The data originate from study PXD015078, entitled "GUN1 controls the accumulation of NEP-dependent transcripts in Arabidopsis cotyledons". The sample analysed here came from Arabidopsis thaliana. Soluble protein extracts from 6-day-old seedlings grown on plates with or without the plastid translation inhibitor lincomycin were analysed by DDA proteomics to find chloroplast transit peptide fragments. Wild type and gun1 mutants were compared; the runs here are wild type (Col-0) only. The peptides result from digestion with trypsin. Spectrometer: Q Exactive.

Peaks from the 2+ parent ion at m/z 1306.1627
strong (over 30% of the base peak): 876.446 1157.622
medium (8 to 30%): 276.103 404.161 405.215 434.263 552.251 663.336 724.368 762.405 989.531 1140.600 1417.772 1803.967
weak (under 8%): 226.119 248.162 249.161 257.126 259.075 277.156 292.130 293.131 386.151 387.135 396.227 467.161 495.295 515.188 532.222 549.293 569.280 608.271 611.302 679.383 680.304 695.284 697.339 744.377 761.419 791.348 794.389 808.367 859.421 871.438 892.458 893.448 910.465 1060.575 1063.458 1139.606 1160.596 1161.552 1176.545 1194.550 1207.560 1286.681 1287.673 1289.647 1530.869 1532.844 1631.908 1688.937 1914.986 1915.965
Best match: LYQM[+15.9949]QQN[+0.9840]GTLLFPAINVNDSVTK 0.99
Mods: oxidation on M4 and deamidation on N7 | Chemical formula: C115H183N29O38S | Theoretical neutral mass: 2610.3000 Da | Error: +4.2 ppm | Neutral mass: 2610.311 Da
Identified fragments: y2+ (248.162) | y4+ (434.263) | y5+ (549.293) | y6+ (663.336) | y7+ (762.405) | y8+ (876.446) | y9+ (989.531) | y10+ (1060.575) | y11+ (1157.622) | y13+ (1417.772) | y14+ (1530.869) | y15+ (1631.908) | y16+ (1688.937) | y17+ (1803.967) | b2+ (277.156) | b3+ (405.215) | b4+ (552.251) | b5+ (680.304) | b6+ (808.367) | b10+ (1194.550) | y8-NH3+ (859.421) | y11-H2O+ (1139.606) | y11-NH3+ (1140.600) | y12-H2O+ (1286.681) | y12-NH3+ (1287.673) | y18-NH3+ (1914.986) | b6-NH3+ (791.348) | b9-H2O+ (1063.458) | b10-H2O+ (1176.545) | a2+ (249.161) | internal-QQ (257.126) | internal-QM[+15.9949] (276.103) | internal-YQ (292.130) | internal-PAIN (396.227) | internal-QM[+15.9949]Q (404.161) | internal-PAINV (495.295) | internal-QM[+15.9949]QQ (532.222)